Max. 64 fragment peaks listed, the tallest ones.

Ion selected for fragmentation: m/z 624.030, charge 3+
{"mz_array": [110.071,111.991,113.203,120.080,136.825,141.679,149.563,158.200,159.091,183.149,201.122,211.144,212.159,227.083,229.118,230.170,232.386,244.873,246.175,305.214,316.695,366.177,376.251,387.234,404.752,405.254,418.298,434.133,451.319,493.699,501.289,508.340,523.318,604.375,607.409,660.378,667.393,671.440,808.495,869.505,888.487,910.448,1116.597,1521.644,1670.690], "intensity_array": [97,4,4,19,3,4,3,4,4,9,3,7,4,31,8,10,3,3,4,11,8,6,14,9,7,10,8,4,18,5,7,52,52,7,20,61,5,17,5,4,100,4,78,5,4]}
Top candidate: [TMTpro]-AFHLDLDFVGK[TMTpro] - 0.99
Mods: a TMTpro tag on the N-terminus and a TMTpro tag on K11 | Elemental formula: C76[13C]14H138N16[15N]4O22 | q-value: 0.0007 | Protein: Acyl-CoA 6-desaturase (Fads2, Q9Z122) | Protein's organism: Rattus norvegicus
Annotated peaks: 451.32 is y1 | 508.34 is y2 | 607.41 is y3 | 869.51 is y5 | 376.25 is b1 | 523.32 is b2 | 660.38 is b3 | 387.23 is b4++ | 888.49 is b5 | 501.29 is b6++ | 1116.60 is b7 | 201.12 is internal LD-CO | 229.12 is internal LD | 366.18 is internal HLD | 110.07 is imm. H | 120.08 is imm. F | 305.21 is whole tag

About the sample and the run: Sample source (organism): Rattus norvegicus. Peptides were produced with trypsin as the protease. The data come from Orbitrap Exploris 480. The software merged each recognised isotope cluster into one peak at charge 1.